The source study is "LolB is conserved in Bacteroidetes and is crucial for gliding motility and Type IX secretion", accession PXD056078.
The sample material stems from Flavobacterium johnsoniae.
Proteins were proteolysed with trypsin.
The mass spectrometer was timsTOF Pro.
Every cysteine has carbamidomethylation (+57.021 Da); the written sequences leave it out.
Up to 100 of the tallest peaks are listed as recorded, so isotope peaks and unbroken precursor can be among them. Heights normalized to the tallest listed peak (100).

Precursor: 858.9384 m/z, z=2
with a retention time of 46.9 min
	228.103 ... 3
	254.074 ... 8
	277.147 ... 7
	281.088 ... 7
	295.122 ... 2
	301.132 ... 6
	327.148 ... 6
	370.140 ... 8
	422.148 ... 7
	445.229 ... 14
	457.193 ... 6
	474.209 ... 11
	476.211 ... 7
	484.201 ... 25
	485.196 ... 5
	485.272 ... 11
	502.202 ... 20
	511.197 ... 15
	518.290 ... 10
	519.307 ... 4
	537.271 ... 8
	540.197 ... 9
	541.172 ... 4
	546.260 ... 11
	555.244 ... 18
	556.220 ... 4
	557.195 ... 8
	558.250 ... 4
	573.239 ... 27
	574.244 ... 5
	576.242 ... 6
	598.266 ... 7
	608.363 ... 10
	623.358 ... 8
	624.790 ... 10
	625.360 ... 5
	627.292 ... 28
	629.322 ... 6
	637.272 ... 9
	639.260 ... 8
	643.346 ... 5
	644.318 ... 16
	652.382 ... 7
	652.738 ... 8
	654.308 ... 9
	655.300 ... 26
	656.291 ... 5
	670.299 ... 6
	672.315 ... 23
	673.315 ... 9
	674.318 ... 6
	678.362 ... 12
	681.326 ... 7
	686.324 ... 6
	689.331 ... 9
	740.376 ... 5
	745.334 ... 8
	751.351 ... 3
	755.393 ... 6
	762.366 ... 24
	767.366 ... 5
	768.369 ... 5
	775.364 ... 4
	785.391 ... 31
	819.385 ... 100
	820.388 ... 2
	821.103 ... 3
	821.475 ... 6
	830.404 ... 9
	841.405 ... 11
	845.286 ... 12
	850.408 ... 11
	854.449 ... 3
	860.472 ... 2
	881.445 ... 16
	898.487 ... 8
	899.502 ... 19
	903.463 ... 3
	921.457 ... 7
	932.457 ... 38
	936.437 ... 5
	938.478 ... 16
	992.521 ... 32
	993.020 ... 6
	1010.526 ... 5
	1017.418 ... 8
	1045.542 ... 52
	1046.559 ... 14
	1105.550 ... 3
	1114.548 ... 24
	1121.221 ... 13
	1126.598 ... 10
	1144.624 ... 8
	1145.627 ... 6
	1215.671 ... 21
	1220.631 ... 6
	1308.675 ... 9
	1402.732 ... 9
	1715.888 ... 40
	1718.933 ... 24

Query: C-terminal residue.
Arginine, i.e. R.

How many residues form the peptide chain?
It contains 15 residues.

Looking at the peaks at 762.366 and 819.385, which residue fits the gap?
The observed gap, 57.019, agrees with the residue mass of glycine (G), 57.021.

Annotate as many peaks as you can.
518.290 (y4+) | 762.366 (y6+) | 819.385 (y7+) | 932.457 (y8+) | 1045.542 (y9+) | 1144.624 (y10+) | 1215.671 (y11+) | 502.202 (b4+) | 573.239 (b5+) | 672.315 (b6+) | 785.391 (b7+) | 898.487 (b8+) | 629.322 (y5-H2O+) | 745.334 (y6-NH3+) | 1126.598 (y10-H2O+) | 484.201 (b4-H2O+) | 556.220 (b5-NH3+) | 654.308 (b6-H2O+) | 881.445 (b8-NH3+) | 938.478 (b9-NH3+) | 474.209 (a4+) | 644.318 (a6+) | 850.408 (precursor-NH3++) | 574.244 (b5+ isotope) | 673.315 (b6+ isotope) | 674.318 (b6+ 2nd isotope) | 820.388 (y7+ isotope) | 1145.627 (y10+ isotope)

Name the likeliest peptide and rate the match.
NNSWAVLLGDEETIR, 99%

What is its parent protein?
Hypothetical lipoprotein (Fjoh_1351, A5FK82), residues 56 to 70.

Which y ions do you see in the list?
y4, y6, y7, y8, y9, y10 and y11.

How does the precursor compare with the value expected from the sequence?
The calculated m/z equals 858.9312; accordingly, the error equals +8.4 ppm.